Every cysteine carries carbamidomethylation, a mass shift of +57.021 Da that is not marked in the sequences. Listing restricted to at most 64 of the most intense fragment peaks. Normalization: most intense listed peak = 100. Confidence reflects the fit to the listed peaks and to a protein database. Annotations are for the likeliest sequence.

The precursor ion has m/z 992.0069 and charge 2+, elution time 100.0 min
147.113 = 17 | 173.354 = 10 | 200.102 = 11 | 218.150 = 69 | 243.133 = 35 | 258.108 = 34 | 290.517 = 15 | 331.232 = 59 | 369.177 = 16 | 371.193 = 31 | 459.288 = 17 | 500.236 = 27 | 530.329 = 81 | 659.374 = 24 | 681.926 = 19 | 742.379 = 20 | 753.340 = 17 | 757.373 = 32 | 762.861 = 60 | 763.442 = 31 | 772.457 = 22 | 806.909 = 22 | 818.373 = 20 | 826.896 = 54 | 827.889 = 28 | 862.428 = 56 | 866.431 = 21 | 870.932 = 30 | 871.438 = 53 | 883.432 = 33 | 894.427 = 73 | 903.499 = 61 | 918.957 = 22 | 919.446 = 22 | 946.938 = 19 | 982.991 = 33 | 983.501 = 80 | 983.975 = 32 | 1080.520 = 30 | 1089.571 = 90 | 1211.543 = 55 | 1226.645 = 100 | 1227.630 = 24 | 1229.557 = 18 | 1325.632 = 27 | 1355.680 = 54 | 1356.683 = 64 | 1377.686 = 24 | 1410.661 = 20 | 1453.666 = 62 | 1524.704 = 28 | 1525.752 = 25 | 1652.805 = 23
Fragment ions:
147.113,y1 +K
218.150,y2 +A
331.232,y3 +L
459.288,y4 +Q
530.329,y5 +A
659.374,y6 +E
772.457,y7 +L
903.499,y8 +M
1089.571,y9 +W
1226.645,y10 +H
1355.680,y11 +E
742.379,y12++ +K
806.909,y13++ +E
870.932,y14++ +Q
243.133,b2 +LE
371.193,b3 +Q
500.236,b4 +E
757.373,b6 +KE
894.427,b7 +H
1080.520,b8 +W
1211.543,b9 +M
1453.666,b11 +LE
1524.704,b12 +A
762.861,b12++
1652.805,b13 +Q
826.896,b13++
883.432,b14++ +L
918.957,b15++ +A
862.428,y14-NH3++
818.373,b13-NH3++
866.431,a7
982.991,parent-H2O++
983.501,parent-NH3++
200.102,internal AQ
258.108,internal EQ
871.438,y14++ isotope
1356.683,y11 isotope
Likeliest peptide: LEQEKEHWMLEAQLAK, probability 99%
Modified residues: none
Molecular formula: C88H139N23O27S
Theoretical neutral mass: 1981.9931 Da
Precursor error: +3.1 ppm
Organism: Homo sapiens
Order not shown by the fragments: L1-E2

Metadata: Source organism: Homo sapiens. The proteins underwent trypsin digestion. Peptide fragmentation: HCD.